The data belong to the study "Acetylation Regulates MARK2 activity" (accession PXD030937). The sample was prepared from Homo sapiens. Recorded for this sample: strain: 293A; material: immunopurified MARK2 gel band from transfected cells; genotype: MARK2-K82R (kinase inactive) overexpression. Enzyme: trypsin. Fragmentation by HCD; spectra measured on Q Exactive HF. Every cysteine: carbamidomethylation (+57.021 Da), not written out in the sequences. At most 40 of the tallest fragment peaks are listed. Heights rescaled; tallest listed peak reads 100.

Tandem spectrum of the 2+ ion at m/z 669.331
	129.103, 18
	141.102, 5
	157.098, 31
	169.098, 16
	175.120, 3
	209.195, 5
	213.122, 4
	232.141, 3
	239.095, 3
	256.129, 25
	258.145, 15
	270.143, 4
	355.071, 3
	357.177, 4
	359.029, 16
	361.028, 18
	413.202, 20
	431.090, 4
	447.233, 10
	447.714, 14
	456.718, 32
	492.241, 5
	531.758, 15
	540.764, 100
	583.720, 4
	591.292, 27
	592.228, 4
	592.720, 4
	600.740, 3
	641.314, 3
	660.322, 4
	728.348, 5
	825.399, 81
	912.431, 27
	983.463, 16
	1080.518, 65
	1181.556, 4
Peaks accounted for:
- 540.764: y11++
- 825.399: y8
- 1080.518: y11
- 456.718: y9++
- 157.098: b2
- 912.431: y9
- 591.292: y12++
- 256.129: internal PAS
- 413.202: y8++
- 129.103: a2
- 169.098: internal PA
- 983.463: y10
- 258.145: b3
- 531.758: y11-H2O++
- 447.714: y9-H2O++
- 447.233: y4
- 141.102: internal PA-CO
- 492.241: y10++
- 728.348: y7
- 357.177: internal TPAS
- 660.322: prec-H2O++
- 1181.556: y12
- 270.143: internal TPA
- 641.314: y6
- 175.120: y1
- 232.141: y2
Candidates:
1) GVTPASPSGHSQGR: 0.99
PTMs: none | Elemental formula: C54H88N20O20 | Calculated mass: 1336.6484 Da | Explained intensity: 89% | Backbone bonds with an ion: 10 of 13 | From protein: Serine/threonine-protein kinase MARK2 (MARK2, Q7KZI7) | Organism: Homo sapiens | Precursor neutral mass: 1336.647 Da